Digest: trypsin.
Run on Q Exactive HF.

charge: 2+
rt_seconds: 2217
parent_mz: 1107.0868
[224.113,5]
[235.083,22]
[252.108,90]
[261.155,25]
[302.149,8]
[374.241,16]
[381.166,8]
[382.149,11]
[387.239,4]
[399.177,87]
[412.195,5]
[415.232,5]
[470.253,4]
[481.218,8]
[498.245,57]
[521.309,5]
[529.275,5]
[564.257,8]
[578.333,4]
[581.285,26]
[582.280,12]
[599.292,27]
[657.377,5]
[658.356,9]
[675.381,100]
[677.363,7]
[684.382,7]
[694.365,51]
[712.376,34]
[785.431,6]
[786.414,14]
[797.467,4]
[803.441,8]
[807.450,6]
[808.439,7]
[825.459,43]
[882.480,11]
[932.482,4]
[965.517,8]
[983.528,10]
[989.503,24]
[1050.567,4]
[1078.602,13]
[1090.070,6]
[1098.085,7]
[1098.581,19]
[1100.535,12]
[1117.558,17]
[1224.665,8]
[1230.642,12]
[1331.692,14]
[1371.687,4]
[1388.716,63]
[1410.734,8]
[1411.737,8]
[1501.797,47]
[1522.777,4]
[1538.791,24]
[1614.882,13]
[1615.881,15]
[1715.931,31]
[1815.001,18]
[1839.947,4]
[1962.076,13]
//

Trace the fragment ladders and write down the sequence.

Precursor at m/z 1107.0868 and 2+, hence neutral mass 2212.159 Da.

The y series goes from the C-terminus, and its starting value is water plus a proton (19.018):
y2 261.155: +242.137 = tentatively E + L/I, or K + N, order unknown
y3 374.241: +113.086 = L/I
y4 521.309: +147.068 = F
y5 578.333: +57.024 = G
y6 675.381: +97.048 = P
y7 803.441: +128.060 = Q
y8 932.482: +129.041 = E
y9 989.503: +57.021 = G
y10 1117.558: +128.055 = Q
y11 1230.642: +113.084 = L/I
y12 1331.692: +101.050 = T
y13 1388.716: +57.024 = G
y14 1501.797: +113.081 = L/I
y15 1614.882: +113.085 = L/I
y16 1715.931: +101.049 = T
y17 1815.001: +99.070 = V
y18 1962.076: +147.075 = F
Taking the last y ion from MH+ leaves 251.09 = tentatively H + N, order unknown

b series read N-terminus first; origin at a proton (1.007):
b2 252.108: +251.101 = tentatively H + N, order unknown
b3 399.177: +147.069 = F
b4 498.245: +99.068 = V
b5 599.292: +101.047 = T
b6 712.376: +113.084 = L/I
b7 825.459: +113.083 = L/I
b8 882.480: +57.021 = G
b9 983.528: +101.048 = T
b11 1224.665: +241.137 = tentatively L/I + Q, order unknown
b ion 1410.734: +186.069 = tentatively W, or A + D, or E + G, order unknown
b ion 1538.791: +128.057 = Q
b ion 1839.947: +301.156 = a gap (residues unknown)
From the final b ion to the full peptide (MH+, water subtracted): 355.21 = a gap (residues unknown)

These steps get as far as [251.101 Da]FVTLLGTLQGEQPGFL[242.137 Da], leaving the gaps open. Leu and Ile weigh the same, so both are written L.

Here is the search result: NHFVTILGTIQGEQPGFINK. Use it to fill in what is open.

Gap 251.101 -> NH (251.102)
Gap 242.137 -> NK (242.138)
Its calculated mass is 2212.164 Da, and the precursor gives 2212.159.

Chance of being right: 0.99
Fragment matches: 261.16: y2, 374.24: y3, 521.31: y4, 578.33: y5, 675.38: y6, 803.44: y7, 932.48: y8, 989.50: y9, 1117.56: y10, 1230.64: y11, 1331.69: y12, 1388.72: y13, 1501.80: y14, 1614.88: y15, 1715.93: y16, 1815.00: y17, 1962.08: y18, 252.11: b2, 399.18: b3, 498.25: b4, 599.29: b5, 712.38: b6, 825.46: b7, 882.48: b8, 983.53: b9, 1224.67: b11, 1410.73: b13, 1538.79: b14, 1839.95: b17, 658.36: y6-NH3, 786.41: y7-NH3, 1100.54: y10-NH3, 1371.69: y13-NH3, 235.08: b2-NH3, 381.17: b3-H2O, 382.15: b3-NH3, 481.22: b4-NH3, 581.29: b5-H2O, 694.37: b6-H2O, 807.45: b7-H2O, 808.44: b7-NH3, 965.52: b9-H2O, 1078.60: b10-H2O, 224.11: a2, 470.25: a4, 684.38: a6, 797.47: a7, 1098.09: parent-H2O^2, 1098.58: parent-NH3^2, 302.15: internal-PGF, 415.23: internal-PGFI, 529.28: internal-PGFIN, 1411.74: b13 13C, 1615.88: y15 13C